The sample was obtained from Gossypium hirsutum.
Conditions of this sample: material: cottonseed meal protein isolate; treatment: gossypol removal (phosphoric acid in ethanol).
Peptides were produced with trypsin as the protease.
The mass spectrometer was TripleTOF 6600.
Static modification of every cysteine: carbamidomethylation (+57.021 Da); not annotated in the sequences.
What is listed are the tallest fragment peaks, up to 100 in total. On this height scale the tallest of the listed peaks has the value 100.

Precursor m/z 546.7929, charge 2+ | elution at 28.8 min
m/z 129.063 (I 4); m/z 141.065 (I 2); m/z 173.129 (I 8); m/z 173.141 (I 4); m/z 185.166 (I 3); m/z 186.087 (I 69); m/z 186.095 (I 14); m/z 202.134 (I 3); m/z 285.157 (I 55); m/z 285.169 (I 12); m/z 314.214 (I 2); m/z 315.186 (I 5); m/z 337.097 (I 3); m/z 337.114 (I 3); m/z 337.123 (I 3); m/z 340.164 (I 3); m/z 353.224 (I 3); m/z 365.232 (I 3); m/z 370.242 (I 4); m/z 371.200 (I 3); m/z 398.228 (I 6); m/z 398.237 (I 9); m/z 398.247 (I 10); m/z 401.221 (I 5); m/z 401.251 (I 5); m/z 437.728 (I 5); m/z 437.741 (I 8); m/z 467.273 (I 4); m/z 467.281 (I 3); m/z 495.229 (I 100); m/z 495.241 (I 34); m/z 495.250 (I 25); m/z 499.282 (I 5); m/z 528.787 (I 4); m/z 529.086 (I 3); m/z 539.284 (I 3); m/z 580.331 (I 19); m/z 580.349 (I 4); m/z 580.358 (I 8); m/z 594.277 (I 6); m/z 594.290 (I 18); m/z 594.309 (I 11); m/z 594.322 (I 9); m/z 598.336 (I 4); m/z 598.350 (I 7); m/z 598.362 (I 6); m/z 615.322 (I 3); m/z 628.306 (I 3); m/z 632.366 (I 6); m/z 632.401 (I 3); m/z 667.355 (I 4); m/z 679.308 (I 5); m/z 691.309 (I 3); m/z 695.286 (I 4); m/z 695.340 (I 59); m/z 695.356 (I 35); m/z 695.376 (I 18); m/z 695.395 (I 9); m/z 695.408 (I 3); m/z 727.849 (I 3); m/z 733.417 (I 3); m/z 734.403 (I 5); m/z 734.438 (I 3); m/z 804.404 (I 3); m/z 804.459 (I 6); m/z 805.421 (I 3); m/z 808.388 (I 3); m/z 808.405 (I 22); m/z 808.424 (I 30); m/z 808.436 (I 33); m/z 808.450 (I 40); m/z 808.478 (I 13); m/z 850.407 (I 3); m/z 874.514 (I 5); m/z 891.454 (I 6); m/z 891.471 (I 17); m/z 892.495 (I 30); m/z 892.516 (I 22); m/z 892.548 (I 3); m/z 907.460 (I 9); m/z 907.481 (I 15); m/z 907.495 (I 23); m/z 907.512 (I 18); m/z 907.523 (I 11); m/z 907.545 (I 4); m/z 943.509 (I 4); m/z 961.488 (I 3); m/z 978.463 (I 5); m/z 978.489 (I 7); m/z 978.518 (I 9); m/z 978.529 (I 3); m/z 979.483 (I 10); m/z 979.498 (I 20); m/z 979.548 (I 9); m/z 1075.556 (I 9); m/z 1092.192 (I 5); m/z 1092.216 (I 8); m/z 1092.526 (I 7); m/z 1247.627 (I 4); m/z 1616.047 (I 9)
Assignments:
- y4, 495.229
- y5 +V, 594.290
- y6 +T, 695.340
- y7 +I, 808.436
- y8 +V, 907.495
- b2 +GQ, 186.087
- b3 +V, 285.157
- b4 +I, 398.237
- b5 +T, 499.282
- b6 +V, 598.350
- b7 +P, 695.408
- b6-H2O, 580.349
- a4, 370.242
Match: GQVITVPQNH
ID confidence: very strong
PTMs: none
Calculated monoisotopic mass: 1091.5724 Da
Mass error: -1.0 ppm
Cleavages seen: 6 of 9
Measured neutral mass: 1091.571 Da
Cleavage: one end was not made by the enzyme
Residues whose order the peaks leave open: G1-Q2, Q8-H10